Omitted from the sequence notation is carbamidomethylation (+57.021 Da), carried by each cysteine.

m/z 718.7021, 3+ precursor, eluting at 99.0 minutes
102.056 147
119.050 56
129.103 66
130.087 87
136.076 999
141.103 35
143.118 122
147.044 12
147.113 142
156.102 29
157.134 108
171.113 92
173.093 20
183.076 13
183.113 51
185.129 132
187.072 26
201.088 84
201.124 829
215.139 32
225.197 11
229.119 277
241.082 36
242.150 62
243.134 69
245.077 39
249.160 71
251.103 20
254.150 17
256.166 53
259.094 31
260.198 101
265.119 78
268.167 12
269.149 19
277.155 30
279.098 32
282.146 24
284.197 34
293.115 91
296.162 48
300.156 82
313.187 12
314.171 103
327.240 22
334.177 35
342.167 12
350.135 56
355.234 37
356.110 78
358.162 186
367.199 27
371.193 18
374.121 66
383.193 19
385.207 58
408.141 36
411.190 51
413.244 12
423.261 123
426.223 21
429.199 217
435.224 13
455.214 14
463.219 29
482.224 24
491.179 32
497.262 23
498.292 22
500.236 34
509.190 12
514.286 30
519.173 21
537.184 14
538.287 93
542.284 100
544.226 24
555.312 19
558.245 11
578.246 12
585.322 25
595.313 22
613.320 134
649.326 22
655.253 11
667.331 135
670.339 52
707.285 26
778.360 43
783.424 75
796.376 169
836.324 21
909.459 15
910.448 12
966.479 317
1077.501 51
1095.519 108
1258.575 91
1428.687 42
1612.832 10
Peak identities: y1 +K 147.113; y2 +L 260.198; y3 +Y 423.261; y4 +D 538.287; y5 +E 667.331; y6 +E 796.376; y7 +L 909.459; y8 +G 966.479; y9 +E 1095.519; y10 +Y 1258.575; y12 +GL 1428.687; b2 +DL 229.119; b3 +E 358.162; b4 +A 429.199; b5 +L 542.284; b6 +A 613.320; b8 +IG 783.424; y1-H2O 129.103; y1-NH3 130.087; y5-H2O 649.326; y6-H2O 778.360; b4-H2O 411.190; b6-H2O 595.313; a2 201.124; a5 514.286; a6 585.322; int(IG-CO) 143.118; int(AL-CO) 157.134; int(IG) 171.113; int(EA-CO) 173.093; int(EA-H2O) 183.076; int(AL) 185.129; int(EG) 187.072; int(EA) 201.088; int(LE-CO) 215.139; int(EE-H2O) 241.082; int(AIG) 242.150; int(LE) 243.134; int(ED) 245.077; int(LY-CO) 249.160; int(DY-CO) 251.103; int(ALA) 256.166; int(EE) 259.094; int(YE-CO) 265.119; int(LY) 277.155; int(DY) 279.098; int(EGL-H2O) 282.146; int(IGL) 284.197; int(YE) 293.115; int(LEA-H2O) 296.162; int(EGL) 300.156; int(LEA) 314.171; int(GLY) 334.177; int(YEG) 350.135; int(LAIG) 355.234; int(EED-H2O) 356.110; int(EED) 374.121; int(EALA) 385.207; int(EDY) 408.141; int(GLYE) 463.219; int(EEDY) 537.184; immonium E 102.056; immonium Y 136.076
Matches:
1. DLEALAIGLYEGLEEDYLK	0.99
Molecular formula: C98H152N20O34; Calculated mass: 2153.0780 Da; Error: +3.0 ppm; Protein match: Tryptophanase (tnaA, A0AAE6M6Z0); Location: 300-318; Neutral mass: 2153.084 Da

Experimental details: Experimental condition: material: cell pellet. Digestion was done with trypsin. The measurements were made on Q Exactive.